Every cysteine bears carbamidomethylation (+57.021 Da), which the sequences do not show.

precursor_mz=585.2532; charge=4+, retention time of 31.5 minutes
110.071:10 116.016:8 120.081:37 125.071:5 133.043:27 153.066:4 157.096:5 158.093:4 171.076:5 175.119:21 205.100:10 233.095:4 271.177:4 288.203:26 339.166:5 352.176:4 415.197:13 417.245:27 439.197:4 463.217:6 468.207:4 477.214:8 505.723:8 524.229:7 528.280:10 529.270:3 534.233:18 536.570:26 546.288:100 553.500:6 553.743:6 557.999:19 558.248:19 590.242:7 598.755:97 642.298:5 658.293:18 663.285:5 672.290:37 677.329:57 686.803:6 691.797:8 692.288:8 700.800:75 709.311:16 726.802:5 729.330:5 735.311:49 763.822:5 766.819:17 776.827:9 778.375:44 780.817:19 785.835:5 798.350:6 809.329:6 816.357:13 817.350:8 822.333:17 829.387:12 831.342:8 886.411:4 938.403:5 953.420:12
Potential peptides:
1. NQRNESSHGGEFGCTMEELR (prob. 99%)
Mods: only the fixed ones; Elemental formula: C92H144N32O36S2; Calculated monoisotopic mass: 2336.9862 Da; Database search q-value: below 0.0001; Residues whose order the peaks leave open: N1-E5
Peak labels: 110.071 = immonium H; 120.081 = immonium F; 133.043 = immonium C(cam); 158.093 = y1-NH3; 175.119 = y1; 205.100 = int. TM-CO; 233.095 = int. TM; 271.177 = y2-NH3; 288.203 = y2; 339.166 = y5++; 417.245 = y3; 468.207 = b8-H2O++; 477.214 = b8++; 505.723 = b9++; 528.280 = y4-H2O; 534.233 = b10++; 546.288 = y4; 590.242 = b11-NH3++; 598.755 = b11++; 642.298 = b5; 663.285 = b12-H2O++; 672.290 = b12++; 677.329 = y5; 691.797 = b13-H2O++; 692.288 = b13-NH3++; 700.800 = b13++; 729.330 = b6; 778.375 = y6; 780.817 = b14++; 798.350 = b7-H2O; 816.357 = b7; 822.333 = b15-H2O++; 831.342 = b15++; 938.403 = y7; 953.420 = b8

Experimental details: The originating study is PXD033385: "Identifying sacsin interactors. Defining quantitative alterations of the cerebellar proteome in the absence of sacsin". Organisms in this study: Homo sapiens and Mus musculus. Protease used: trypsin. Fragmented using HCD.